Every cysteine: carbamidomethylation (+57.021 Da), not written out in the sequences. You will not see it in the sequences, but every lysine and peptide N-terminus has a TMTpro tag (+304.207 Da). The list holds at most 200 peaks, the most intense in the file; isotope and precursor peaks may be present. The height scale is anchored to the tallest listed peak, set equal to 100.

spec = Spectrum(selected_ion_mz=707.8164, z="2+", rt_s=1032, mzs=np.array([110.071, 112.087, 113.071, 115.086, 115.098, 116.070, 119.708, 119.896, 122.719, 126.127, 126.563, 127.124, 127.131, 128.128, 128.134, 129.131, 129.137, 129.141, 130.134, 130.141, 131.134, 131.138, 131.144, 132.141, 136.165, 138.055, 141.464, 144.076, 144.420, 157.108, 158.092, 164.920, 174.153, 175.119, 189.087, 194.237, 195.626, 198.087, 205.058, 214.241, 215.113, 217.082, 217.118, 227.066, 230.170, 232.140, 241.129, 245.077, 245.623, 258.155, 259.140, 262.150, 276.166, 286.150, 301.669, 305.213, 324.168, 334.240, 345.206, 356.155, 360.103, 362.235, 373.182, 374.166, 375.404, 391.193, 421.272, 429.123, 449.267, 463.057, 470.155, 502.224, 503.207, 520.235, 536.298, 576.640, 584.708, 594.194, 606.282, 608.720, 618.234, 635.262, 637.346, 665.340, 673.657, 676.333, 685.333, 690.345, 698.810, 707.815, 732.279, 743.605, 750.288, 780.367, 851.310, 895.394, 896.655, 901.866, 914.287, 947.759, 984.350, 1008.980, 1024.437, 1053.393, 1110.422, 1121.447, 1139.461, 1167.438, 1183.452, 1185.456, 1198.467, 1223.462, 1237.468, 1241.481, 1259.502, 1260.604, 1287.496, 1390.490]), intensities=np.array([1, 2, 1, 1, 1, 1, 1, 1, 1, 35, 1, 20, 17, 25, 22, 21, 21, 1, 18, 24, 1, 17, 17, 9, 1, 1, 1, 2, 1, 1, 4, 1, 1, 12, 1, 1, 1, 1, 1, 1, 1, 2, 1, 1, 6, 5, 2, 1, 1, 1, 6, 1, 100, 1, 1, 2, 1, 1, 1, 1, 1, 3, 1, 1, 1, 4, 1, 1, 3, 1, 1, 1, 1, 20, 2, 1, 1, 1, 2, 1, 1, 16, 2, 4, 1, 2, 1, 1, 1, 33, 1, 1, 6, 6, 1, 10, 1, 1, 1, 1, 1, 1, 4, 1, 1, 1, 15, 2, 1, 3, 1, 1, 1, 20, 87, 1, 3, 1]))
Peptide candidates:
* GSSEDDEDTR	0.99
Modified residues: only the fixed ones | Chemical formula: C48[13C]7H88N14[15N]2O27 | Calculated monoisotopic mass: 1413.6180 Da | Cleavages seen: 9 of 9 | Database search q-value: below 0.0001 | From protein: LEM domain-containing protein 2 (Lemd2, Q6DVA0) | Location: 148-157 | Species: Mus musculus | Measured neutral mass: 1413.618 Da | Order not fixed by the main ion series: none
Peak assignments: 112.087 = R-NH3 immonium | 126.127 = reporter | 127.124 = reporter | 127.131 = reporter | 128.128 = reporter | 128.134 = reporter | 129.131 = reporter | 129.137 = reporter | 129.141 = reporter | 130.134 = reporter | 130.141 = reporter | 131.134 = reporter | 131.138 = reporter | 131.144 = reporter | 132.141 = reporter | 157.108 = y_1-H2O | 158.092 = y_1-NH3 | 175.119 = y_1 | 189.087 = int SE-CO | 217.082 = int SE | 227.066 = int ED-H2O | 245.077 = int ED | 258.155 = y_2-H2O | 259.140 = y_2-NH3 | 276.166 = y_2 | 305.213 = cleaved tag | 334.240 = a_1 | 360.103 = int EDD | 362.235 = b_1 | 373.182 = y_3-H2O | 374.166 = y_3-NH3 | 391.193 = y_3 | 421.272 = a_2 | 449.267 = b_2 | 502.224 = y_4-H2O | 503.207 = y_4-NH3 | 520.235 = y_4 | 536.298 = b_3 | 618.234 = y_5-NH3 | 635.262 = y_5 | 637.346 = a_4 | 665.340 = b_4 | 698.810 = prec-H2O^2 | 707.815 = prec^2 | 732.279 = y_6-H2O | 750.288 = y_6 | 780.367 = b_5 | 895.394 = b_6 | 1024.437 = b_7 | 1053.393 = y_9 | 1121.447 = b_8-H2O | 1139.461 = b_8

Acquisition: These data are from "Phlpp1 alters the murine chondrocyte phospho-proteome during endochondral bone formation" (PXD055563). The material is from Mus musculus. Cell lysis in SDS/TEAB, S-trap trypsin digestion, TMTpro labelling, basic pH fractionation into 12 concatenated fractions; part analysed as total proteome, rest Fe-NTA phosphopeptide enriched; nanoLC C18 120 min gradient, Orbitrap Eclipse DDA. The sample: material: chondrocytes; extract: total protein (unenriched); fraction: 09. Protease used: trypsin.